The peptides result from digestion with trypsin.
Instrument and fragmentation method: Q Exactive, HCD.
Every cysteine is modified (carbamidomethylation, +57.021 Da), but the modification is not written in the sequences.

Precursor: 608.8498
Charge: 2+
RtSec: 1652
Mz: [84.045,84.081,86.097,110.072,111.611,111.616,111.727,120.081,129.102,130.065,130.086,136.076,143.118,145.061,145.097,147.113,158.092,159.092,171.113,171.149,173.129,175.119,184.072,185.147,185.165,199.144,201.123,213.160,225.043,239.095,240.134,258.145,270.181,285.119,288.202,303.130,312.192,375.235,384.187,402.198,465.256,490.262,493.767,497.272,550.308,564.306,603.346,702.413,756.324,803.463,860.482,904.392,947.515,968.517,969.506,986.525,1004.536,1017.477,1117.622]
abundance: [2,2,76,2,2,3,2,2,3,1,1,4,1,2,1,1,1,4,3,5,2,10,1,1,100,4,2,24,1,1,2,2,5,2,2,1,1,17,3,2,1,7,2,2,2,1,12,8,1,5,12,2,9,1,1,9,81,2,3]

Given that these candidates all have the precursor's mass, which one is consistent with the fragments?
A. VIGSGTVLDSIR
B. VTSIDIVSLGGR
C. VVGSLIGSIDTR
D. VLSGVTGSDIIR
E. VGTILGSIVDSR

It's A: VIGSGTVLDSIR. Number of matched b and y ions: 13 for A, 3 for B, 3 for C, 7 for D and 3 for E.

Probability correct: 0.99
Fragment ions: {"86.097": "imm L/I", "143.118": "IG-28 internal", "145.061": "GS internal", "158.092": "y1-17", "171.113": "IG internal", "173.129": "TV-28 internal", "175.119": "y1", "185.165": "a2", "201.123": "TV internal", "213.160": "b2", "240.134": "IGS-18 internal", "258.145": "IGS internal", "270.181": "b3", "288.202": "y2", "303.130": "GSGT internal", "375.235": "y3", "465.256": "y9-18^2", "490.262": "y4", "493.767": "y10-18^2", "497.272": "b6-18", "550.308": "y11-18^2", "603.346": "y5", "702.413": "y6", "803.463": "y7", "860.482": "y8", "947.515": "y9", "986.525": "y10-18", "1004.536": "y10", "1117.622": "y11"}